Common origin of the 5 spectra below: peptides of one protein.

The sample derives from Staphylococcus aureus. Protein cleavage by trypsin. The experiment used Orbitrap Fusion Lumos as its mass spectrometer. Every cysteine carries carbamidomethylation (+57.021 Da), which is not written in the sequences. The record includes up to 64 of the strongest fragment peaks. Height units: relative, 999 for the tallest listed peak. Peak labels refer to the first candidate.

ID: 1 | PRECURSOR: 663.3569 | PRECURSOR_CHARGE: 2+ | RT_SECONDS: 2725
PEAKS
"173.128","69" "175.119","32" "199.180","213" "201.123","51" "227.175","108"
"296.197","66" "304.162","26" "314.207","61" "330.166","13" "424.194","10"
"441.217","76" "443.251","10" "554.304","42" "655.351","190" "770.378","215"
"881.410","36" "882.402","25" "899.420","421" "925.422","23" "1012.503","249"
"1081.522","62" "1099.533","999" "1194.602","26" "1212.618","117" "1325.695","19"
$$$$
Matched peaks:
| m/z | ion |
|---|---|
| 173.128 | int. LS-CO |
| 175.119 | y1 |
| 199.180 | a2 |
| 201.123 | int. LS |
| 227.175 | b2 |
| 296.197 | b3-H2O |
| 304.162 | y2 |
| 314.207 | b3 |
| 330.166 | int. SLE |
| 424.194 | y3-NH3 |
| 441.217 | y3 |
| 443.251 | int. LSLE |
| 554.304 | y4 |
| 655.351 | y5 |
| 770.378 | y6 |
| 881.410 | y7-H2O |
| 882.402 | y7-NH3 |
| 899.420 | y7 |
| 1012.503 | y8 |
| 1081.522 | y9-H2O |
| 1099.533 | y9 |
| 1194.602 | y10-H2O |
| 1212.618 | y10 |
| 1325.695 | precursor |
First choice: LLSLEDTLHER
Certainty: secure, 99%
Lower-ranked matches: none found

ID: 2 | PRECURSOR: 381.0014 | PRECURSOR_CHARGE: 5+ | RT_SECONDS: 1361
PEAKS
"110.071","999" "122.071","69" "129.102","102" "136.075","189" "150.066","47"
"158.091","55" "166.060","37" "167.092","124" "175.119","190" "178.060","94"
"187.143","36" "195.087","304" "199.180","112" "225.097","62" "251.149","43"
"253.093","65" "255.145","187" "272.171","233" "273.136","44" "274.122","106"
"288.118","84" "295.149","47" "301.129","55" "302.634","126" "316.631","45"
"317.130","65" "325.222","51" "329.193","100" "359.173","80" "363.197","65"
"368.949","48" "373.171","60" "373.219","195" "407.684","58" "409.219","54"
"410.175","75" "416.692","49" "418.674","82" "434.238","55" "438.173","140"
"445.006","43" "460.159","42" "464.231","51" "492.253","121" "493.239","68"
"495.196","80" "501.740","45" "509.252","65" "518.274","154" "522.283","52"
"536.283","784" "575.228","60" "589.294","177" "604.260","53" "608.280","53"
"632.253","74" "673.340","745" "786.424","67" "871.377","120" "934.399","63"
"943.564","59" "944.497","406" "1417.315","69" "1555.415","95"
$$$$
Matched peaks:
| m/z | ion |
|---|---|
| 110.071 | immonium H |
| 136.075 | immonium Y |
| 158.091 | y1-NH3 |
| 167.092 | int. GH-CO |
| 175.119 | y1 |
| 195.087 | int. GH |
| 199.180 | a2 |
| 225.097 | int. DH-CO |
| 251.149 | int. LH |
| 253.093 | int. DH |
| 255.145 | y2-NH3 |
| 272.171 | y2 |
| 273.136 | int. HY-CO |
| 301.129 | int. HY |
| 373.219 | y3 |
| 409.219 | int. GTLH |
| 438.173 | int. HGQD |
| 518.274 | y4-H2O |
| 522.283 | y9++ |
| 536.283 | y4 |
| 673.340 | y5 |
| 786.424 | y6 |
| 944.497 | y8 |
First choice: LIGHGQDHVGTLHYTPR
Certainty: secure, 99%
Lower-ranked matches: none found

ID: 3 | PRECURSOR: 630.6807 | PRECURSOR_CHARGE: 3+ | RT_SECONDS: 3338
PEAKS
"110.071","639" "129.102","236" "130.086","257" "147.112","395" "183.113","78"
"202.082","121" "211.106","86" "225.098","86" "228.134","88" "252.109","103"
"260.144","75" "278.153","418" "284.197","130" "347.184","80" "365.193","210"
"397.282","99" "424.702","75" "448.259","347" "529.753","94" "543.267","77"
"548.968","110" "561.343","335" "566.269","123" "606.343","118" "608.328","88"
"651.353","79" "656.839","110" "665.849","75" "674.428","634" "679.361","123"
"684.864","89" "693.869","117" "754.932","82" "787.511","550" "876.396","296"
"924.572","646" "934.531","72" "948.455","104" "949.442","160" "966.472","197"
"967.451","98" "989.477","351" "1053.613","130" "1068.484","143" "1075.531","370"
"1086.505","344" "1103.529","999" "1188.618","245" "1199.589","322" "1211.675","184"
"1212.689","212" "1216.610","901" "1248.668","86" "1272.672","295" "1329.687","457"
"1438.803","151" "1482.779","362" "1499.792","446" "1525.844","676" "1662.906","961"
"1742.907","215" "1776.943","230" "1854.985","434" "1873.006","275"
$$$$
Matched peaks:
| m/z | ion |
|---|---|
| 110.071 | immonium H |
| 129.102 | y1-H2O |
| 130.086 | y1-NH3 |
| 147.112 | y1 |
| 202.082 | int. SN |
| 211.106 | b2-NH3 |
| 225.098 | int. HS |
| 228.134 | b2 |
| 252.109 | int. NH |
| 260.144 | y2-H2O |
| 278.153 | y2 |
| 284.197 | int. LLG |
| 347.184 | b3-H2O |
| 365.193 | b3 |
| 397.282 | int. LLLG |
| 448.259 | y4 |
| 561.343 | y5 |
| 566.269 | b5 |
| 606.343 | y11++ |
| 656.839 | b12-NH3++ |
| 674.428 | y6 |
| 787.511 | y7 |
| 924.572 | y8 |
| 948.455 | b9-H2O |
| 949.442 | b9-NH3 |
| 966.472 | b9 |
| 1053.613 | y9 |
| 1075.531 | a10 |
| 1086.505 | b10-NH3 |
| 1103.529 | b10 |
| 1188.618 | a11 |
| 1199.589 | b11-NH3 |
| 1211.675 | y11 |
| 1212.689 | y11 M+1 |
| 1216.610 | b11 |
| 1329.687 | b12 |
| 1438.803 | y13 |
| 1482.779 | b14-NH3 |
| 1499.792 | b14 |
| 1525.844 | y14 |
| 1662.906 | y15 |
| 1776.943 | y16 |
First choice: LNHSNIGTEHLLLGLMK
Certainty: secure, 99%
Lower-ranked matches: none found

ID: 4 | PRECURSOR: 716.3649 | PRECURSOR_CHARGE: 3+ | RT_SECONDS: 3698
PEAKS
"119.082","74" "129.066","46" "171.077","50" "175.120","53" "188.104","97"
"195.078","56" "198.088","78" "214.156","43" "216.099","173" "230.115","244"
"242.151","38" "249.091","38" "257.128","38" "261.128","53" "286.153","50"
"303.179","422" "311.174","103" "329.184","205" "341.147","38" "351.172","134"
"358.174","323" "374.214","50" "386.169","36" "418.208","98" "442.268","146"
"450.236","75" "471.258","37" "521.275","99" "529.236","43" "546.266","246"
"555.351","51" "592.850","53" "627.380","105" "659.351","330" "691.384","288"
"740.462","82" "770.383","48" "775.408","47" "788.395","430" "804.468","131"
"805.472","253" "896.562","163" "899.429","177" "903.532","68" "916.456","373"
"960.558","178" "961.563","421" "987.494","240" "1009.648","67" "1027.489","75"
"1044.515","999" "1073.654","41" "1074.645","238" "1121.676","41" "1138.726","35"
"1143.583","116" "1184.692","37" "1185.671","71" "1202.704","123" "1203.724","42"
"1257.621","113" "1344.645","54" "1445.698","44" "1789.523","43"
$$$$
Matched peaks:
| m/z | ion |
|---|---|
| 129.066 | int. GA |
| 175.120 | y1 |
| 188.104 | a2 |
| 198.088 | b2-H2O |
| 214.156 | int. LQ-CO |
| 216.099 | b2 |
| 242.151 | int. LQ |
| 249.091 | int. M[Oxidation]T |
| 257.128 | int. GAQ |
| 261.128 | int. IM[Oxidation] |
| 286.153 | y2-NH3 |
| 303.179 | y2 |
| 311.174 | b3-H2O |
| 329.184 | b3 |
| 358.174 | int. SNVG |
| 374.214 | int. IIM[Oxidation] |
| 386.169 | int. GAQE |
| 418.208 | y3 |
| 442.268 | b4 |
| 529.236 | y4-NH3 |
| 546.266 | y4 |
| 555.351 | b5 |
| 659.351 | y5 |
| 770.383 | y6-H2O |
| 788.395 | y6 |
| 899.429 | y7-NH3 |
| 916.456 | y7 |
| 987.494 | y8 |
| 1027.489 | y9-NH3 |
| 1044.515 | y9 |
| 1143.583 | y10 |
| 1257.621 | y11 |
| 1344.645 | y12 |
| 1445.698 | y13 |
First choice: NTIIIM[Oxidation]TSNVGAQELQDQR
Certainty: secure, 99%
Lower-ranked matches: none found

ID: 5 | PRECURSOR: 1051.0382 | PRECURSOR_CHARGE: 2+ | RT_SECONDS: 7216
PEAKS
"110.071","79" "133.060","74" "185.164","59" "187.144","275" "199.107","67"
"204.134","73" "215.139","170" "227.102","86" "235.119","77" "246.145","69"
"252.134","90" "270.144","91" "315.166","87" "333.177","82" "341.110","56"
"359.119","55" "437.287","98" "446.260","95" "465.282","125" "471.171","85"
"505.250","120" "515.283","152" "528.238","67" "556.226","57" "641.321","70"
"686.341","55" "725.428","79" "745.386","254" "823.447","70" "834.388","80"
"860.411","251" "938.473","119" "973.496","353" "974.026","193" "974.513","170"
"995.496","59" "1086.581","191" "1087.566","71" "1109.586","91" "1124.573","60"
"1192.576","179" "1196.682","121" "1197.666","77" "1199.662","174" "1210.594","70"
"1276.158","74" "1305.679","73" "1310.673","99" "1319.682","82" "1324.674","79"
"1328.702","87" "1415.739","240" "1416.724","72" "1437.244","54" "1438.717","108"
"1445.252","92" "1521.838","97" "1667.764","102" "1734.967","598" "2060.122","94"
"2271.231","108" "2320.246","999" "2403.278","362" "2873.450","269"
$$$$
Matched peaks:
| m/z | ion |
|---|---|
| 187.144 | a2 |
| 204.134 | y2 |
| 215.139 | b2 |
| 315.166 | y3-H2O |
| 333.177 | y3 |
| 341.110 | int. EDN-H2O |
| 359.119 | int. EDN |
| 446.260 | y4 |
| 556.226 | b5-NH3 |
| 686.341 | b6 |
| 745.386 | y7 |
| 860.411 | y8 |
| 973.496 | y9 |
| 1086.581 | y10 |
| 1199.662 | y11 |
| 1328.702 | y12 |
| 1415.739 | y13 |
First choice: TIEDNLSELILDGNQIEGK
Certainty: secure, 99%
Lower-ranked matches: none found
Probably co-isolated: IVPEEDM[Oxidation]PYLPDGRPIDIMLNPLGVPSR (3+), giving y7 725.428, y11 1196.682, y14 1521.838, y16 1734.967, y19 2060.122, y21 2320.246

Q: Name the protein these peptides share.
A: ATP-dependent Clp protease ATP-binding subunit ClpC (clpC, Q99W78).

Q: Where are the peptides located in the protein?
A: LNHSNIGTEHLLLGLMK (24-40), LIGHGQDHVGTLHYTPR (67-83), LLSLEDTLHER (499-509), NTIIIMTSNVGAQELQDQR (651-669), TIEDNLSELILDGNQIEGK (772-790).

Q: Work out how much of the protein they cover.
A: 83 of 818 residues, which is 10%.